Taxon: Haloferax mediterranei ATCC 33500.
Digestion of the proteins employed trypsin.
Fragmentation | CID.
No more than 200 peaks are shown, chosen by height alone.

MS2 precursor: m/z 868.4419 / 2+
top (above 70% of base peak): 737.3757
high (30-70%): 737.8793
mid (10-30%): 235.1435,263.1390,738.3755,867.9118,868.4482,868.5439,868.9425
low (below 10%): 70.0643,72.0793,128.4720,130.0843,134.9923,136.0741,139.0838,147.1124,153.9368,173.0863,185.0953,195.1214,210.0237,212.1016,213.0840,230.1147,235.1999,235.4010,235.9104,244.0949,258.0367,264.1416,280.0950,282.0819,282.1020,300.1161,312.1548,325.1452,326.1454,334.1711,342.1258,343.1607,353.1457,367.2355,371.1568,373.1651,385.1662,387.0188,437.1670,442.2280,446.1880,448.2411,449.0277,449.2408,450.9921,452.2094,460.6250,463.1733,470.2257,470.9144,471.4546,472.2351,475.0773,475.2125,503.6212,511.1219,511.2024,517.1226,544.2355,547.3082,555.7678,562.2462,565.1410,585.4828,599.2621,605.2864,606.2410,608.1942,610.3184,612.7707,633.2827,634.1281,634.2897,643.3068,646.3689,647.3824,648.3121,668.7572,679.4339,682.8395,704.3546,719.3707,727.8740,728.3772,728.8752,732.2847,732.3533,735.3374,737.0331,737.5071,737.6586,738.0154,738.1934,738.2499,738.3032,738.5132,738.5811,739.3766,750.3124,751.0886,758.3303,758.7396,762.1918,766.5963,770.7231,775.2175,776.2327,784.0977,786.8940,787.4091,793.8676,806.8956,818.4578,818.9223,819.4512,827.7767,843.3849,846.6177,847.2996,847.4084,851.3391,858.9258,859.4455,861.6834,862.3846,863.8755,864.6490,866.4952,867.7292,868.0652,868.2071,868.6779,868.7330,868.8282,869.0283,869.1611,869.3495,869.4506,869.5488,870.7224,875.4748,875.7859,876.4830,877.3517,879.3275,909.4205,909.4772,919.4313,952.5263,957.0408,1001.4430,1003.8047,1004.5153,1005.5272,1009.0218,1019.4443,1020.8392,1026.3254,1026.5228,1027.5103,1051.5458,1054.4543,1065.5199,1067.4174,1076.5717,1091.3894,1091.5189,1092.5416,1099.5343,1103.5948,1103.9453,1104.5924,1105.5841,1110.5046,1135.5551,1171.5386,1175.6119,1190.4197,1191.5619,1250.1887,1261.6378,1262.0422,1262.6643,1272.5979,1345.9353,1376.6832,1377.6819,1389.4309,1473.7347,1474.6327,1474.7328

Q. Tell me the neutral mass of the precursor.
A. Result 1734.869 Da; calc: (m/z − 1.00728) × 2.

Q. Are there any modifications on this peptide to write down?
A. No modification to report.

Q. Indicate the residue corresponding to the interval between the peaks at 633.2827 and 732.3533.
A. A residue mass of 99.0684, that of valine (V), matches the observed gap of 99.0706.

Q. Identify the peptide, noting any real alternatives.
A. YVPDSAVEGTAVVTAEK [99%]

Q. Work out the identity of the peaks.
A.
y1 147.1124
y4 448.2411
y5 547.3082
y6 646.3689
y8 818.4578
y9 875.4748
y10 1004.5153
y11 1103.5948
y13 1261.6378
y14 1376.6832
y15 1473.7347
y15²⁺ 737.3757
y16²⁺ 786.8940
b2 263.1390
b4 475.2125
b5 562.2462
b6 633.2827
b7 732.3533
b10 1019.4443
y1-NH3 130.0843
y15-H2O²⁺ 728.3772
y15-NH3²⁺ 728.8752
b5-H2O 544.2355
b8-H2O 843.3849
b10-H2O 1001.4430
b12-H2O 1171.5386
a2 235.1435
a6 605.2864
a7 704.3546
prec-H2O²⁺ 859.4455
internal-GTA-H2O 212.1016
internal-PD 213.0840
internal-GTA 230.1147
internal-PDS 300.1161
internal-VPD 312.1548
internal-PDSA 371.1568
internal-PDSAV 470.2257
internal-PDSAVE 599.2621
P immonium 70.0643
V immonium 72.0793
Y immonium 136.0741
b2 13C 264.1416
b6 13C 634.2897
y15²⁺ 13C 737.8793
y9 13C 876.4830
y10 13C 1005.5272
y14 13C 1377.6819
y15 13C 1474.7328